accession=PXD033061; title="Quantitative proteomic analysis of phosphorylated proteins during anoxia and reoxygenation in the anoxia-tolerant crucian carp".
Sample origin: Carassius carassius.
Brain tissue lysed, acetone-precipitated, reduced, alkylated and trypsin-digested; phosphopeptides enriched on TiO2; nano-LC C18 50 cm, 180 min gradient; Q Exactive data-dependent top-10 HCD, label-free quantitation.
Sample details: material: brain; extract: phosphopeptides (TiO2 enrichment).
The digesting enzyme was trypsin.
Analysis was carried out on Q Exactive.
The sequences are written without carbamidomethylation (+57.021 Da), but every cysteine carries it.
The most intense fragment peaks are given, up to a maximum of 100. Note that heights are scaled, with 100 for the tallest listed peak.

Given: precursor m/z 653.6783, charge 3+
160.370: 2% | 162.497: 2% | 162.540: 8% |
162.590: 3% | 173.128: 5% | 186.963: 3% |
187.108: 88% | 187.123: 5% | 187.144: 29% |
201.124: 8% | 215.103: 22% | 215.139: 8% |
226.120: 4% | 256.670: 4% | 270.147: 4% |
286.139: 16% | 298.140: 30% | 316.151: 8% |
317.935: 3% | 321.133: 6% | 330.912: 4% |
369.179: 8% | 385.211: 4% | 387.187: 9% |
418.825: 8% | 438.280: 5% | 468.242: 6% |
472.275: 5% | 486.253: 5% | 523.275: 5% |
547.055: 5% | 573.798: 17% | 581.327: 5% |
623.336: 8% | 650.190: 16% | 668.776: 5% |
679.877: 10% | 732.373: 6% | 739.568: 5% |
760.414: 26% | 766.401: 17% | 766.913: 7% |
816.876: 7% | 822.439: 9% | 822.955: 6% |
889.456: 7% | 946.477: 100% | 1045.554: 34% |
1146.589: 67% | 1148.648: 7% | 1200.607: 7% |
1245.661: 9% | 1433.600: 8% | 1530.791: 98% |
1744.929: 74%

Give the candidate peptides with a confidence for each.
DVTLGDIVTVGECRPLSK 0.99

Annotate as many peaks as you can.
173.128 = internal-VT-CO, 187.108 = a2+, 187.144 = internal-TL-CO, 201.124 = internal-VT, 215.103 = b2+, 215.139 = internal-TL, 286.139 = internal-LGD, 298.140 = b3-H2O+, 316.151 = b3+, 385.211 = internal-GDIV, 387.187 = internal-TLGD, 468.242 = b5-H2O+, 486.253 = b5+, 523.275 = y9++, 573.798 = y10++, 623.336 = y11++, 679.877 = y12++, 760.414 = y6+, 822.439 = y15++, 889.456 = y7+, 946.477 = y8+, 1045.554 = y9+, 1146.589 = y10+, 1245.661 = y11+, 1530.791 = y14+, 1744.929 = y16+

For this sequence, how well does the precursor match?
With a calculated m/z of 653.6787, the error comes to -0.6 ppm.

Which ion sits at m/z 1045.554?
The annotation at m/z 1045.554 is y9+, which stands for the last 9 residues (VGECRPLSK), charge 1+.

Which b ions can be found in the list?
b2, b3 and b5.

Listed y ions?
y6, y7, y8, y9, y10, y11, y12, y14, y15 and y16.